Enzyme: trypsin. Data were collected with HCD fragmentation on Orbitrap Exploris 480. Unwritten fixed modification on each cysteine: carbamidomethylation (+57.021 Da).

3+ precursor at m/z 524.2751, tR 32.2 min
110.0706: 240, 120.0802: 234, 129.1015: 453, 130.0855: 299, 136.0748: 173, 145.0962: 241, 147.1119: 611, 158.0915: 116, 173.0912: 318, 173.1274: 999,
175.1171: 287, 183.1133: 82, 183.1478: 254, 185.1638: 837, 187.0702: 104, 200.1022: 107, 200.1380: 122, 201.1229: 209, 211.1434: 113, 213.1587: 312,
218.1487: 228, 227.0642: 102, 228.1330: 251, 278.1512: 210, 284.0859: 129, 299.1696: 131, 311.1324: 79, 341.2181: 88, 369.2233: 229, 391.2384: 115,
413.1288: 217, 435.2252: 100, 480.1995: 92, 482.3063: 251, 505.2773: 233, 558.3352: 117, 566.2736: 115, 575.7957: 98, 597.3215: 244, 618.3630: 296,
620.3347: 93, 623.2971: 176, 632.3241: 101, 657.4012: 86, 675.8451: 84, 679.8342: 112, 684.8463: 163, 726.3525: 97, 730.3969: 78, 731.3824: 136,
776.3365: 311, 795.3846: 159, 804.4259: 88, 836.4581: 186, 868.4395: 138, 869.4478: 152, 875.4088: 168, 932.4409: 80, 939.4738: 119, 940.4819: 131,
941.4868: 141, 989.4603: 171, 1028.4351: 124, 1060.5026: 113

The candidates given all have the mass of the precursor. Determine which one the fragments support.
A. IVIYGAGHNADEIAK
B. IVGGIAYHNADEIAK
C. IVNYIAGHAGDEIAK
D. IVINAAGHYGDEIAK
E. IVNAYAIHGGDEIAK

The answer is D.

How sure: secure
Explained peaks:
y1+	147.1119
y2+	218.1487
y6+	632.3241
y7+	795.3846
y8+	932.4409
y9+	989.4603
y10+	1060.5026
y11++	566.2736
y12++	623.2971
y13++	679.8342
b2+	213.1587
y1-H2O+	129.1015
y1-NH3+	130.0855
y2-H2O+	200.1380
y2-NH3+	201.1229
a2+	185.1638
internal AAG	200.1022
internal INA	299.1696
imm H	110.0706
imm Y	136.0748
Apparently also in the isolation window: EDGELNLMK/2 at m/z 524.75, with y2+ 278.1512, y3+ 391.2384, y4+ 505.2773, y5+ 618.3630, y7+ 804.4259